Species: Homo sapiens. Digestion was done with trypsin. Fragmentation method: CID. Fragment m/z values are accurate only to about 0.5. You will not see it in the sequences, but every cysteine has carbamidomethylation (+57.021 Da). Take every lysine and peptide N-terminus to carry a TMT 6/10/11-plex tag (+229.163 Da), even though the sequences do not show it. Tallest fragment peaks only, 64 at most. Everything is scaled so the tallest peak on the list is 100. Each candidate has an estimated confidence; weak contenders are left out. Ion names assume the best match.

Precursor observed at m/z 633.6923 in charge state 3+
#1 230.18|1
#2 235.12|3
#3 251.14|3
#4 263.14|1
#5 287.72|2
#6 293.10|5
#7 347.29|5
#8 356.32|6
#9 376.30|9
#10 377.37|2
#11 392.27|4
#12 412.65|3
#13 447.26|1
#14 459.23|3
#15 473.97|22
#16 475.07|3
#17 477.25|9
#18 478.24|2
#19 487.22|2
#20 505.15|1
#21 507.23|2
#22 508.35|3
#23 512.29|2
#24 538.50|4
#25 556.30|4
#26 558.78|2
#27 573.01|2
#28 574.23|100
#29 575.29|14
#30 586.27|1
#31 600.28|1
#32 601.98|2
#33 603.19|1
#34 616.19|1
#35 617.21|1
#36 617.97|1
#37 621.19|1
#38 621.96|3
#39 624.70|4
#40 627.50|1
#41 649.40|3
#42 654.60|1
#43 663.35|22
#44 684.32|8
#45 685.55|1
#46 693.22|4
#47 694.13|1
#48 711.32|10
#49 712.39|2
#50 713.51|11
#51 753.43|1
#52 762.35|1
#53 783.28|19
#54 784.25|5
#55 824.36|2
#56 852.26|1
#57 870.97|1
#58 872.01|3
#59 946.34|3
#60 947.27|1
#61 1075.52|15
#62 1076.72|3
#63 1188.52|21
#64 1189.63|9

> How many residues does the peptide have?
12 residues.

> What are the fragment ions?
y3 at 574.23, b6(2+) or b2 at 473.97, b9(2+) at 663.35, b8 at 1188.52, b5 at 783.28, b7 at 1075.52, y3 13C at 575.29, y10(2+) at 713.51, y4 at 711.32, y2 at 477.25, y1 at 376.30, b8 13C at 1189.63, b4 at 684.32, y4(2+) at 356.32, b5 13C at 784.25, y3-H2O at 556.30, b6 at 946.34, y5(2+) at 412.65, y2-H2O at 459.23, y7(2+) at 558.78, y5 at 824.36, y4 13C at 712.39, y1 13C at 377.37, y2 13C at 478.24, b6 13C at 947.27

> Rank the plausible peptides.
EDPIVYEIHPTK
Assignment confidence: 0.99

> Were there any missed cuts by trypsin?
No.

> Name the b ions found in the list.
b4, b5, b6, b7, b8 and b9.

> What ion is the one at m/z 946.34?
Peak at m/z 946.34, assigned b6: the first 6 residues (EDPIVY), charge 1+.